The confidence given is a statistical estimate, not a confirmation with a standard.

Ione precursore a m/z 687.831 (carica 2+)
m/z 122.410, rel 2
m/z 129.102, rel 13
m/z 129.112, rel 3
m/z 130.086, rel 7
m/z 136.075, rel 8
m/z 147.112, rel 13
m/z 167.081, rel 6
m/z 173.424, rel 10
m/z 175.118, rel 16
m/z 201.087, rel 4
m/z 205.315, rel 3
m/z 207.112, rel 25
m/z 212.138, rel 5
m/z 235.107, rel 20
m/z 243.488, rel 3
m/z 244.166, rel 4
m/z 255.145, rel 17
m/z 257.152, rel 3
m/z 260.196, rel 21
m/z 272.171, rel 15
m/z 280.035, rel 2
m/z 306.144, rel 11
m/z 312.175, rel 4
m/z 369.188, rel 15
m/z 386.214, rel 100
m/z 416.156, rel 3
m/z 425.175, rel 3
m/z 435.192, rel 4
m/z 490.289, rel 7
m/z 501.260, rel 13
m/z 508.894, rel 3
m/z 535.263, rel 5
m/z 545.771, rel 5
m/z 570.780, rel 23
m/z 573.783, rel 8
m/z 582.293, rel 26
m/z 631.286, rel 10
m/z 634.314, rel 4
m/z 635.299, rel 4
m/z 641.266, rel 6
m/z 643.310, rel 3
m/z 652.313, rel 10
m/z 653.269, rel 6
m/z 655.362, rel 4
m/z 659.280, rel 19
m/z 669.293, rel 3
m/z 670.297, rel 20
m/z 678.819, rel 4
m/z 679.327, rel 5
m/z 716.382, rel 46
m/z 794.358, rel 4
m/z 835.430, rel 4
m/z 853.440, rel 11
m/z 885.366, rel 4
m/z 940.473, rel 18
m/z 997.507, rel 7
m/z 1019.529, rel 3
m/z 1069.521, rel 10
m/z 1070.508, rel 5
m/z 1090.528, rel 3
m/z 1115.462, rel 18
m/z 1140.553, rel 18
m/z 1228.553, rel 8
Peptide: AYAESHPETEIK, 0.99
Modifications: none | Chemical formula: C60H91N15O22 | Monoisotopic mass: 1373.6463 Da | Explained intensity: 52% | Residues whose order the peaks leave open: P7-E8, T9-E10
Peak annotations:
129.102 → y1-H2O
130.086 → y1-NH3
136.075 → Imm-Y
147.112 → y1
201.087 → AE internal
207.112 → a2
235.107 → b2
260.196 → y2
306.144 → b3
425.175 → AESH internal
435.192 → b4
490.289 → y4
535.263 → y9 2+
570.780 → y10 2+
631.286 → a6
641.266 → b6-H2O
643.310 → y11-H2O 2+
652.313 → y11 2+
659.280 → b6
678.819 → prec-H2O 2+
679.327 → prec-NH3 2+
716.382 → y6
835.430 → y7-H2O
853.440 → y7
885.366 → b8
940.473 → y8
1069.521 → y9
1115.462 → b10
1140.553 → y10
1228.553 → b11

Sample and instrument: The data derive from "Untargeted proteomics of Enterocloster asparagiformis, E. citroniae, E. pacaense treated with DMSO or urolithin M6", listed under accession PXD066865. Study of urolithin metabolism by gut Enterocloster species. Cultures of E. asparagiformis, E. citroniae and E. pacaense were treated with urolithin M6 or DMSO vehicle, and untargeted proteomics was used to find proteins induced by the urolithin, leading to a 10-hydroxy urolithin dehydroxylase operon (uxd). The sample: material: cell lysate; treatment: vehicle (DMSO); time: 4 h. Proteins were subjected to digestion with trypsin. Instrument: Orbitrap Fusion.